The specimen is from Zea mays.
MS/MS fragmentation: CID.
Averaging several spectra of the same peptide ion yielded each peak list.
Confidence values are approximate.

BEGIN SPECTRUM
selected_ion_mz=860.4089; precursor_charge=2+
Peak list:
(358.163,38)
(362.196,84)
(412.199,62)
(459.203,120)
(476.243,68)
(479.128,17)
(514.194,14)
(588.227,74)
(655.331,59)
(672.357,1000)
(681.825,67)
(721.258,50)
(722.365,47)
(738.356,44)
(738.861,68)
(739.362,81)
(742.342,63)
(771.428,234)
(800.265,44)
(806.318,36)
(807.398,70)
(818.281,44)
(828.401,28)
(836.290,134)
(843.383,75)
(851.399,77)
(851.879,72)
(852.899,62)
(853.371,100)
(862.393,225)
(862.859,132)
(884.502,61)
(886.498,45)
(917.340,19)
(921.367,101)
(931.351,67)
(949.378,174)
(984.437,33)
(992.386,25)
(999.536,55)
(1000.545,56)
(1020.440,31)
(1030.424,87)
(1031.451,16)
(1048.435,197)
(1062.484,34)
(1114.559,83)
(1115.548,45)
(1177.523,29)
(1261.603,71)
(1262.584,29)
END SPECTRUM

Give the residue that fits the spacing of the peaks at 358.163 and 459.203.
That is a gap of 101.040, so it matches threonine (T) (residue mass 101.048).

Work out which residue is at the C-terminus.
Lysine, written K.

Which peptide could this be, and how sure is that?
DELTM[+15.9949]DDIVPVNTNK
Chance of being right: 99%

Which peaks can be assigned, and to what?
362.196 y3 +TNK | 476.243 y4 +N | 672.357 y6 +PV | 771.428 y7 +V | 884.502 y8 +I | 999.536 y9 +D | 1114.559 y10 +D | 1261.603 y11 +M[+15.9949] | 681.825 y12++ +T | 738.356 y13++ +L | 358.163 b3 +DEL | 459.203 b4 +T | 721.258 b6 +M[+15.9949]D | 836.290 b7 +D | 949.378 b8 +I | 1048.435 b9 +V | 655.331 y6-NH3 | 588.227 b5-H2O | 818.281 b7-H2O | 931.351 b8-H2O | 984.437 b9-CH4SO | 1030.424 b9-H2O | 921.367 a8 | 1020.440 a9 | 828.401 prec-CH4SO++ | 851.399 prec-H2O++ | 851.879 prec-NH3++ | 738.861 y13++ 13C | 739.362 y13++ 13C2 | 1000.545 y9 13C | 1115.548 y10 13C